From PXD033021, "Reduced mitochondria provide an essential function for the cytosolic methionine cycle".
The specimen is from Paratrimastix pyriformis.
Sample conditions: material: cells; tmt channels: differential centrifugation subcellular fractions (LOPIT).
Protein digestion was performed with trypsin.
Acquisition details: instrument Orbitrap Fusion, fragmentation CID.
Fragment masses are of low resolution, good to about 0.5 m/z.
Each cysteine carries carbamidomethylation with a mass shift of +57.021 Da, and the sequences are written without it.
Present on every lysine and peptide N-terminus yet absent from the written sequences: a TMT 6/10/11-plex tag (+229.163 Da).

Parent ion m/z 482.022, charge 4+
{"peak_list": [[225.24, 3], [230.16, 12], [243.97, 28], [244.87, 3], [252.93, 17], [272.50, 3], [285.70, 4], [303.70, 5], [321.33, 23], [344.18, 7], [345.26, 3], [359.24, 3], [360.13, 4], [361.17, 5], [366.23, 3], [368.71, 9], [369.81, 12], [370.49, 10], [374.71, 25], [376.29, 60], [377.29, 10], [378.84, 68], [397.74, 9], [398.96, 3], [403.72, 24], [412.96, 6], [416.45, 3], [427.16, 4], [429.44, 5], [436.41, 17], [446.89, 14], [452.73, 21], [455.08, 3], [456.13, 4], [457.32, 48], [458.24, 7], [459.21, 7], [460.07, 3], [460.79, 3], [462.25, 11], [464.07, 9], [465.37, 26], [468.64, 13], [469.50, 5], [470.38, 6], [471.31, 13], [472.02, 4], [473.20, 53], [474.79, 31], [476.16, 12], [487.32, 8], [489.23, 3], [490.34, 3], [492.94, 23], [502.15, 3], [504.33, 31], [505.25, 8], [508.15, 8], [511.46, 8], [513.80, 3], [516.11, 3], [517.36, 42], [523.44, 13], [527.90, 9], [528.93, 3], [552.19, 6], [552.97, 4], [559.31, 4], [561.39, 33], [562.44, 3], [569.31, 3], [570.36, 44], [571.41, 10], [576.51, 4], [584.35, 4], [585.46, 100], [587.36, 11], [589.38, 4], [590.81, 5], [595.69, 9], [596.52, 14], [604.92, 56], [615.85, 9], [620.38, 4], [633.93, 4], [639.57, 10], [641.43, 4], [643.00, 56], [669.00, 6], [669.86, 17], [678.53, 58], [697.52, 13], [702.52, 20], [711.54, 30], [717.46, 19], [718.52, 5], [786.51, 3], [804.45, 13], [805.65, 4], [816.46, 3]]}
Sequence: NLLFSHLDDHQK [0.99]
PTMs: only the fixed ones | Share of listed intensity explained: 61% | Cleavages seen: 11 of 11 | From protein: cAMP-dependent protein kinase type I regulatory subunit (PAPYR_9210, A0ABQ8UAK6) | Location: 146-157 | Organism: Paratrimastix pyriformis | Measured neutral mass: 1924.059 Da
Marked peaks: 321.33 = y3++ | 344.18 = b1 | 376.29 = y1 | 377.29 = y1 iso1 | 378.84 = y4++ | 436.41 = y5++ | 457.32 = b2 | 458.24 = b2 iso1 | 462.25 = b6-H2O++ | 471.31 = b6++ | 474.79 = b10+++ | 487.32 = y2-NH3 | 492.94 = y6++ | 504.33 = y2 | 505.25 = y2 iso1 | 517.36 = b11+++ | 527.90 = b7++ | 561.39 = y7++ | 570.36 = b3 | 571.41 = b3 iso1 | 585.46 = b8++ | 604.92 = y8++ | 641.43 = y3 | 643.00 = b9++ | 678.53 = y9++ | 702.52 = b10-H2O++ | 711.54 = b10++ | 717.46 = b4 | 718.52 = b4 iso1 | 786.51 = b5-H2O | 804.45 = b5 | 805.65 = b5 iso1